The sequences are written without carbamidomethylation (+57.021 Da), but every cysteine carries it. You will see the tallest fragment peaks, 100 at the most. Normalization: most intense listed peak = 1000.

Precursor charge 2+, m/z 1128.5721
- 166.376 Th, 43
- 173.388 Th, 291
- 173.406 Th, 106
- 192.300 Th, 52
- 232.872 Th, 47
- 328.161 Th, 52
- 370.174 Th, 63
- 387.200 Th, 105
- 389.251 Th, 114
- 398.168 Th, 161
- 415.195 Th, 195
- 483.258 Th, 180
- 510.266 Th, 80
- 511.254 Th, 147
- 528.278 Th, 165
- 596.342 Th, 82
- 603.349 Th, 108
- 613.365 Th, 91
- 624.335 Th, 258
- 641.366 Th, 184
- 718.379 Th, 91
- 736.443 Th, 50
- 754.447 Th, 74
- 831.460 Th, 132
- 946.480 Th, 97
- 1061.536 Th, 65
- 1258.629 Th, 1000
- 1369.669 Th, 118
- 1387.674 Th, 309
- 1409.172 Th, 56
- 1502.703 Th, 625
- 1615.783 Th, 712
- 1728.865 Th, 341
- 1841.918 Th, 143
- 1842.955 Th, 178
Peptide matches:
  SGGNVLLLDEPTNDLDVDTLR (99%)
Chemical formula: C95H158N26O37
Bonds covered: 11 of 20
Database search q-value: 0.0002
Protein match: Energy-dependent translational throttle protein EttA (ettA, A0A0D8FU70)
Residues: 474-494
Species: Ferrimicrobium acidiphilum
Neutral mass: 2255.130 Da
Order taken from the database: S1-V5, P11-N13, V17-D18, T19-R21
Identified fragments: 328.16 = internal-GGNV | 387.20 = a(5)+ | 389.25 = y(3)+ | 398.17 = b(5)-NH3+ | 415.20 = b(5)+ | 510.27 = b(6)-H2O+ | 511.25 = b(6)-NH3+ | 528.28 = b(6)+ | 603.35 = y(5)+ | 613.37 = a(7)+ | 624.34 = b(7)-NH3+ | 641.37 = b(7)+ | 718.38 = y(6)+ | 736.44 = b(8)-H2O+ | 754.45 = b(8)+ | 831.46 = y(7)+ | 946.48 = y(8)+ | 1258.63 = y(11)+ | 1369.67 = y(12)-H2O+ | 1387.67 = y(12)+ | 1502.70 = y(13)+ | 1615.78 = y(14)+ | 1728.87 = y(15)+

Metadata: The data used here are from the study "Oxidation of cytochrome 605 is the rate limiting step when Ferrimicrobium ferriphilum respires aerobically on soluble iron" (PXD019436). Organism of origin: Ferrimicrobium acidiphilum DSM 19497. Proteins were cut into peptides with trypsin. Measured on Orbitrap Fusion (HCD).